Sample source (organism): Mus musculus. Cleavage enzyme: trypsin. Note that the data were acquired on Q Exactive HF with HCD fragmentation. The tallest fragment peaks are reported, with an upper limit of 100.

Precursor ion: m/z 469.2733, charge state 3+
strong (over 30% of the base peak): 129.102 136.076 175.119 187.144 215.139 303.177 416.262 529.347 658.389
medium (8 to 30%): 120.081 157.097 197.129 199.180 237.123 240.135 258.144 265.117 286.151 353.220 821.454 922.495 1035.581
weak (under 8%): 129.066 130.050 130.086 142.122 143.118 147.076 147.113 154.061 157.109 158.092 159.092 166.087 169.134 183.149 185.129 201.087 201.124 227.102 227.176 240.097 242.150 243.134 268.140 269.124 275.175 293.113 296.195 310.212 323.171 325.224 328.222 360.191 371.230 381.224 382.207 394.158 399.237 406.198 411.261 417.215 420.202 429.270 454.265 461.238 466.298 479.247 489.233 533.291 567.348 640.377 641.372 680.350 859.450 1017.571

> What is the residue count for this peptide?
Its length is 12 residues.

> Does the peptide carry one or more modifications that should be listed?
No reportable modification.

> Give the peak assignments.
mz,ion
175.12,y1+ +R
303.18,y2+ +Q
416.26,y3+ +L
529.35,y4+ +L
658.39,y5+ +E
821.45,y6+ +Y
922.50,y7+ +T
1035.58,y8+ +L
157.10,b2+ +GV
258.14,b3+ +T
371.23,b4+ +L
157.11,y1-H2O+
158.09,y1-NH3+
286.15,y2-NH3+
399.24,y3-NH3+
640.38,y5-H2O+
1017.57,y8-H2O+
240.14,b3-H2O+
353.22,b4-H2O+
466.30,b5-H2O+
567.35,b6-H2O+
859.45,b8-H2O+
129.10,a2+
187.14,int(TL-CO)
197.13,int(TL-H2O)
199.18,int(LL-CO)
201.12,int(VT)
215.14,int(TL)
227.18,int(LL)
237.12,int(TY-CO)
242.15,int(LQ)
243.13,int(EL)
265.12,int(TY)
293.11,int(YE)
310.21,int(TLL-H2O)
328.22,int(TLL)
406.20,int(YEL)
429.27,int(TLLT)
136.08,imm Y

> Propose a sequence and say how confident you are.
GVTLLTYELLQR
Est. probability: 99%
Other candidates: none

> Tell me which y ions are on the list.
y1, y2, y3, y4, y5, y6, y7 and y8.

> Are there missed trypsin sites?
Zero.